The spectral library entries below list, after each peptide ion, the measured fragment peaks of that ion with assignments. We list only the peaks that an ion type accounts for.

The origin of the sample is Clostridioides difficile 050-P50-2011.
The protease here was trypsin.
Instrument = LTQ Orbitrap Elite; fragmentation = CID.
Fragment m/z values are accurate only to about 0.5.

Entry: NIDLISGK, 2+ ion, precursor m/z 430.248
m/z = 187.10 | abundance = 2 | annotation = y2-NH3
m/z = 200.08 | abundance = 32 | annotation = a2
m/z = 228.06 | abundance = 22 | annotation = b2
m/z = 291.11 | abundance = 5 | annotation = y3
m/z = 343.19 | abundance = 3 | annotation = b3
m/z = 373.42 | abundance = 3 | annotation = y7^2+
m/z = 404.29 | abundance = 5 | annotation = y4
m/z = 456.17 | abundance = 3 | annotation = b4
m/z = 517.31 | abundance = 4 | annotation = y5
m/z = 569.33 | abundance = 3 | annotation = b5
m/z = 570.31 | abundance = 1 | annotation = b5 13C
m/z = 632.37 | abundance = 100 | annotation = y6
m/z = 633.37 | abundance = 20 | annotation = y6 13C
Match probability: 99%